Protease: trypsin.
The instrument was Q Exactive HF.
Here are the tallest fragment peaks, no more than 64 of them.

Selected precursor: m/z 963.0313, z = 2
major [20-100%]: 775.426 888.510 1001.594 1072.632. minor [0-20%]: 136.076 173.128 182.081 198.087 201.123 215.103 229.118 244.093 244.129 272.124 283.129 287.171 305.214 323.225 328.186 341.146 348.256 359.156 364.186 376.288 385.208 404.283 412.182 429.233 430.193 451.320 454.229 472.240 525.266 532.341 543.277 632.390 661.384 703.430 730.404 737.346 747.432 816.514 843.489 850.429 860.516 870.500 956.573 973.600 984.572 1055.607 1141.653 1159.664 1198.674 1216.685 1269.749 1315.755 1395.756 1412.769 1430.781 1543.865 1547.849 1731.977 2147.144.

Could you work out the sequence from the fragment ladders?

Neutral mass 1924.048 Da (precursor m/z 963.0313, 2+).

b ions read from the N-terminal end; the starting point is a proton (1.007):
b1 404.283: +403.276 = V with the terminal +304.21
b2 532.341: +128.058 = Q
b3 661.384: +129.043 = E
b4 775.426: +114.042 = N
b5 888.510: +113.084 = L/I
b6 1001.594: +113.084 = L/I
b7 1072.632: +71.038 = A
b8 1159.664: +87.032 = S
b9 1216.685: +57.021 = G
b10 1315.755: +99.070 = V
b11 1430.781: +115.026 = D
b12 1543.865: +113.084 = L/I
From the final b ion to the full peptide (MH+, water subtracted): 363.18 = a gap of unknown composition

Reading, N- to C-terminus: (+304.21)-VQENLLASGVDL[gap 363.18] (unresolved stretches are given as masses). L = Leu or Ile.

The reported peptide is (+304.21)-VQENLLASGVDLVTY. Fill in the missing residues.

363.18 Da is VTY, whose residues add up to 363.179.
The peptide's calculated mass is 1924.048 Da.

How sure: secure
Peak annotations: immonium Y at 136.076, internal VT-CO at 173.128, y(1) at 182.081, internal VT at 201.123, internal VD at 215.103, internal DL at 229.118, internal EN at 244.093, internal SGV at 244.129, internal GVD at 272.124, y(2) at 283.129, intact tag at 305.214, internal VDL at 328.186, internal SGVD at 359.156, y(3)-H2O at 364.186, a(1) at 376.288, internal GVDL at 385.208, b(1) at 404.283, internal DLVT at 429.233, b(2) at 532.341, b(3) at 661.384, a(4) at 747.432, b(4) at 775.426, a(5) at 860.516, b(5)-H2O at 870.500, b(5) at 888.510, a(6) at 973.600, b(6)-NH3 at 984.572, b(6) at 1001.594, b(7)-NH3 at 1055.607, b(7) at 1072.632, b(8)-H2O at 1141.653, b(8) at 1159.664, b(9)-H2O at 1198.674, b(9) at 1216.685, b(10) at 1315.755, b(11)-H2O at 1412.769, b(11) at 1430.781, b(12) at 1543.865